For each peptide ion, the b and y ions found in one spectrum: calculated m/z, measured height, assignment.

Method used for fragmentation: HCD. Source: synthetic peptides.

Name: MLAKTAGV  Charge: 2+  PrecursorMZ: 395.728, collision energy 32
118.09:13% "y1"
175.11:25% "y2"
245.13:18% "b2"
246.14:4% "y3"
316.17:3% "b3"
337.19:2% "b7++"
347.19:23% "y4"
475.29:35% "y5"
545.31:2% "b5"
546.32:100% "y6"
659.41:30% "y7"
673.37:2% "b7"

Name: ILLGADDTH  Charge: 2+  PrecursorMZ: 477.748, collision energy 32
156.08:56% "y1"
227.18:74% "b2"
257.12:39% "y2"
372.15:13% "y3"
487.18:17% "y4"
558.22:15% "y5"
615.24:86% "y6"
728.32:100% "y7"
841.41:14% "y8"

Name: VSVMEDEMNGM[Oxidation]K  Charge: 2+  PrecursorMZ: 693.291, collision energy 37
147.11:24% "y1"
187.11:100% "b2"
286.18:21% "b3"
294.15:15% "y2"
351.17:39% "y3"
465.21:40% "y4"
596.25:29% "y5"
661.29:43% "b6"
725.30:21% "y6"
840.32:44% "y7"
969.37:53% "y8"
1100.41:39% "y9"
1286.51:7% "y11"

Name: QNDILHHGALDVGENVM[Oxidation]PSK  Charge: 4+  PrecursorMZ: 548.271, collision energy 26
147.11:7% "y1"
234.14:7% "y2"
289.15:3% "y5++"
331.20:52% "y3"
346.18:5% "y6++"
405.54:7% "b11+++"
439.21:2% "y8++"
478.23:36% "y4"
493.74:4% "b9++"
500.58:2% "b14+++"
538.59:2% "b15+++"
550.29:5% "b10++"
577.30:21% "y5"
607.80:100% "b11++"
657.33:25% "b12++"
685.84:47% "b13++"
691.34:45% "y6"
750.37:25% "b14++"
807.39:28% "b15++"
820.39:10% "y7"
856.92:5% "b16++"
877.41:12% "y8"

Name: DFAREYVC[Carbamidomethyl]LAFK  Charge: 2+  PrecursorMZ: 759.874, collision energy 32
147.11:60% "y1"
263.10:8% "b2"
294.18:100% "y2"
365.22:40% "y3"
441.21:7% "b7++"
478.30:13% "y4"
490.24:5% "b4"
515.26:3% "y8++"
521.23:36% "b8++"
577.77:14% "b9++"
593.31:3% "y9++"
613.29:5% "b10++"
619.28:5% "b5"
628.83:3% "y10++"
638.33:16% "y5"
702.36:61% "y11++"
737.40:6% "y6"
782.35:15% "b6"
881.42:47% "b7"
900.46:4% "y7"
1029.51:6% "y8"
1041.45:49% "b8"
1154.53:31% "b9"
1225.57:94% "b10"
1372.64:30% "b11"

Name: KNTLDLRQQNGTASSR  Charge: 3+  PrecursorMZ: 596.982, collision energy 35
175.12:14% "y1"
243.15:7% "b2"
262.15:2% "y2"
286.66:13% "b5++"
344.19:2% "b3"
349.18:2% "y3"
420.22:4% "y4"
521.27:2% "y5"
549.31:1% "b9++"
552.78:6% "y10++"
572.30:56% "b5"
578.29:6% "y6"
609.32:100% "y11++"
666.83:25% "y12++"
685.39:3% "b6"
692.33:8% "y7"
723.38:24% "y13++"
773.90:52% "y14++"
820.39:4% "y8"
830.92:97% "y15++"
948.45:5% "y9"